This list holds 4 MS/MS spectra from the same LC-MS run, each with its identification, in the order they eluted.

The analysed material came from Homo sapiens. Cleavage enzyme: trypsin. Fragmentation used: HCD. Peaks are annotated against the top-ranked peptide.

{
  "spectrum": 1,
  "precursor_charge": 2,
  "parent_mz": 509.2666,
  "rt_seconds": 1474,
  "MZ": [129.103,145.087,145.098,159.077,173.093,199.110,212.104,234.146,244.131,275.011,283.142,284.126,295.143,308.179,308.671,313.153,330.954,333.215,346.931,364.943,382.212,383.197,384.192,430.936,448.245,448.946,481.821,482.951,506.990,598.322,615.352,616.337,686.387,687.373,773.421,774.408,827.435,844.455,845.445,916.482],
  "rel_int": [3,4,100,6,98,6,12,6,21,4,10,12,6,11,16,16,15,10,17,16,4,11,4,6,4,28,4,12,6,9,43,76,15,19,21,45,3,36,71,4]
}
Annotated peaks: 145.098 is a2, 173.093 is b2, 616.337 is y6, 845.445 is y9, 774.408 is y8, 244.131 is b3, 687.373 is y7, 313.153 is b4-H2O, 308.671 is y6++, 284.126 is int(PAN[+0.9840]), 383.197 is int(PAN[+0.9840]V), 333.215 is y3, 598.322 is y6-H2O, 159.077 is int(AS), 234.146 is y2, 448.245 is y4, 384.192 is b5-H2O, 916.482 is y10, 827.435 is y9-H2O, 129.103 is y1-H2O
Ranked matches:
1) TAASAPAN[+0.9840]VSK, 0.99
Formula: C42H72N12O17
From protein: RalBP1-associated Eps domain-containing protein 1 (REPS1, Q96D71)

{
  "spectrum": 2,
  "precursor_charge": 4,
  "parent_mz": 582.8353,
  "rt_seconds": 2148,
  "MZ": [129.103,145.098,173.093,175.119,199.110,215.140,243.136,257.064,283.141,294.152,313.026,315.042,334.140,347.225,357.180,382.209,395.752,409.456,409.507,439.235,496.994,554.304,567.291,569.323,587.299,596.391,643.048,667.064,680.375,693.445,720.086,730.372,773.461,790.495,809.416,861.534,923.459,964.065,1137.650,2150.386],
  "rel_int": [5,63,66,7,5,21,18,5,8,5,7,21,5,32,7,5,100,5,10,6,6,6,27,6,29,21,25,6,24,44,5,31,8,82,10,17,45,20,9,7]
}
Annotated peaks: 395.752 is y7++, 790.495 is y7, 173.093 is b2, 145.098 is a2, 693.445 is y6, 347.225 is y6++, 643.048 is y19+++, 596.391 is y5, 964.065 is y19++, 861.534 is y8, 283.141 is int(PAN), 773.461 is y15++, 175.119 is y1, 357.180 is int(GTTP), 199.110 is int(TP), 382.209 is int(PANV)
Ranked matches:
1) TAASAPANVSKGTTPLAPPPKPVR, 0.90
Formula: C103H174N30O31
From protein: RalBP1-associated Eps domain-containing protein 1 (REPS1, Q96D71)

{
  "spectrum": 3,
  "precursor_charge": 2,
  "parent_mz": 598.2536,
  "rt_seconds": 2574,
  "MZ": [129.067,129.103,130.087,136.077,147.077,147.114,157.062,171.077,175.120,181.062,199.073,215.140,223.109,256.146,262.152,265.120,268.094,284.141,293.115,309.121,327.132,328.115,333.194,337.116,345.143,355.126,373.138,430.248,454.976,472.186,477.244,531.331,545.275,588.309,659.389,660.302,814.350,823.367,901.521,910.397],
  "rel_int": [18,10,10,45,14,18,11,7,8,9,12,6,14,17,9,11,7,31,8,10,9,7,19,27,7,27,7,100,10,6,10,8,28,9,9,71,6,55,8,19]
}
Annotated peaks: 430.248 is y3, 660.302 is y5, 823.367 is y6, 136.077 is immonium Y, 284.141 is int(PW), 545.275 is y4, 355.126 is b4-H2O, 910.397 is y7, 333.194 is y2, 147.114 is y1, 256.146 is int(PW-CO), 199.073 is b2, 130.087 is y1-NH3, 129.103 is y1-H2O, 181.062 is b2-H2O, 373.138 is b4, 328.115 is int(DDP), 345.143 is a4, 268.094 is b3-H2O, 171.077 is a2
Ranked matches:
1) [-17.0265]-QSSSYDDPWK, 0.99
Formula: C53H70N12O20
From protein: RalBP1-associated Eps domain-containing protein 1 (REPS1, Q96D71)

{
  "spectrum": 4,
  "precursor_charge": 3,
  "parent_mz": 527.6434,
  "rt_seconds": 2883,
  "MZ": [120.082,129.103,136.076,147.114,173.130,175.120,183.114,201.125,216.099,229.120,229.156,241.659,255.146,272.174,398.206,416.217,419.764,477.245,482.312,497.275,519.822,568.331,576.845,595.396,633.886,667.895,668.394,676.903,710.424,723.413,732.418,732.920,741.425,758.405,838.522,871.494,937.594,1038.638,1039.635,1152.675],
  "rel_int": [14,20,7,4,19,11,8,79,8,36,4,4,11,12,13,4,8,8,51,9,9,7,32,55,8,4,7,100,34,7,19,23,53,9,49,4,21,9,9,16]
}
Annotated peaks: 676.903 is y12++, 201.125 is a2, 595.396 is y5, 741.425 is y13++, 482.312 is y4, 838.522 is y7, 229.120 is b2, 710.424 is y6, 576.845 is y10++, 732.920 is y13-H2O++ M+1, 937.594 is y8, 732.418 is y13-H2O++, 1152.675 is y10, 272.174 is y2, 175.120 is y1, 255.146 is y2-NH3, 1039.635 is y9 M+1, 1038.638 is y9, 519.822 is y9++, 419.764 is y7++, 216.099 is int(NT), 668.394 is y12-NH3++, 568.331 is y10-NH3++, 667.895 is y12-H2O++, 871.494 is b8, 416.217 is int(SINT), 241.659 is y4++
Ranked matches:
1) VESINTVKDLPLPR, 0.99
Formula: C70H121N19O22
From protein: RalBP1-associated Eps domain-containing protein 1 (REPS1, Q96D71)